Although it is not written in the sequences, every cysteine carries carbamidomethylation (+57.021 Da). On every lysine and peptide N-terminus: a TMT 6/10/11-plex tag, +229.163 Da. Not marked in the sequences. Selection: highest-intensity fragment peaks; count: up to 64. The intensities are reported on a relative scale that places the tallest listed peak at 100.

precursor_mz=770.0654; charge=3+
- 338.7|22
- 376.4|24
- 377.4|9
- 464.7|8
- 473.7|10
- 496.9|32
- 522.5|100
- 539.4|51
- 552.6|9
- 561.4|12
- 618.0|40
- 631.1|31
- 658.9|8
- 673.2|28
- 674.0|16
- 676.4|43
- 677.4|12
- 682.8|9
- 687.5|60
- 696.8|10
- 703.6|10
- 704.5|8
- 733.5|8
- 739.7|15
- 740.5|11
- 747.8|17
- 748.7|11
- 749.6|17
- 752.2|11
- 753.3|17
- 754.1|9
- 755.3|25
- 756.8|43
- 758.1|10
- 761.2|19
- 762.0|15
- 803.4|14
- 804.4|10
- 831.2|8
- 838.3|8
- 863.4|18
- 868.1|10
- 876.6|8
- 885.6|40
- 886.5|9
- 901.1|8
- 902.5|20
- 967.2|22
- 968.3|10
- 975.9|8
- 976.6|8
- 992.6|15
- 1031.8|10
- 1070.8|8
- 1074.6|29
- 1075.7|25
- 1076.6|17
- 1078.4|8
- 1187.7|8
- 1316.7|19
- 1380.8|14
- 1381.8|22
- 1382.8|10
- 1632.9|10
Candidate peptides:
  QGWTTVGDLEGCVHYK - 0.99
Calculated monoisotopic mass: 2307.1723 Da | Matched intensity: 44% | Bonds covered: 10 of 15 | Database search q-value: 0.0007 | From protein: Mitogen-activated protein kinase kinase kinase kinase 4 (MAP4K4, O95819) | Protein positions: 1012-1027 | Stretches of unproven order: G2-T5, G7-D8, C12-V13
Assignments: {"376.4": "y1 +K", "539.4": "y2 +Y", "676.4": "y3 +H", "338.7": "y3++", "992.6": "y6 +GCV", "496.9": "y6++", "561.4": "y7++ +E", "618.0": "y8++ +L", "753.3": "y11++ +VGD", "975.9": "y15++", "803.4": "b5", "902.5": "b6 +V", "1074.6": "b8 +GD", "1187.7": "b9 +L", "1316.7": "b10 +E", "658.9": "b10++", "687.5": "b11++ +G", "1632.9": "b13 +CV", "885.6": "b14++ +H", "876.6": "b14-H2O++", "967.2": "b15++ or y15-H2O++", "677.4": "y3 isotope"}

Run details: The biological material was derived from Homo sapiens. Digestion: trypsin. Instrument = Orbitrap Fusion; fragmentation = CID. The fragment scans are low resolution (about ±0.5 m/z).